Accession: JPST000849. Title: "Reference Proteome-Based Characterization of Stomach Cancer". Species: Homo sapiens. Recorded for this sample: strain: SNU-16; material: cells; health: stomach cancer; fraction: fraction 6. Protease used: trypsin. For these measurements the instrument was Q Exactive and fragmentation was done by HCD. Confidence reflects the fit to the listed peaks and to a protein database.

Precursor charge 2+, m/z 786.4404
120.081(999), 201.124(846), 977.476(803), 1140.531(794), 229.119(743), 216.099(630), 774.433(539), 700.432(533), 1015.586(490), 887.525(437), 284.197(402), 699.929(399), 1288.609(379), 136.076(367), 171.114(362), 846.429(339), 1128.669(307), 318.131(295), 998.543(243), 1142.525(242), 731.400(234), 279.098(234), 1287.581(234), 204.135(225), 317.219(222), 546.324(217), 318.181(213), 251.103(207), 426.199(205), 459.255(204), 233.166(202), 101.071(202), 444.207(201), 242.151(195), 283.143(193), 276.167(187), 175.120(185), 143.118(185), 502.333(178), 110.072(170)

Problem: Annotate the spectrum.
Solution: {"204.135": "y(2) +GK", "317.219": "y(3) +L", "546.324": "y(6) +TGA", "774.433": "y(8) +DL", "887.525": "y(9) +I", "1015.586": "y(10) +Q", "1128.669": "y(11) +L", "229.119": "b(2) +DI", "444.207": "b(4) +SQ", "998.543": "y(10)-NH3", "426.199": "b(4)-H2O", "201.124": "a(2)", "242.151": "GAL internal", "101.071": "immonium Q"}

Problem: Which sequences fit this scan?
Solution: DISQLQIDLTGALGK
Confidence: very high
Another precursor seems to contribute: IGLFYMDNDLITR, charge 2, m/z 785.90; its peaks: b(2) 171.114, y(1) 175.120, y(2) 276.167, b(3) 284.197, y(4) 502.333, y(7) 846.429, y(8) 977.476, y(9) 1140.531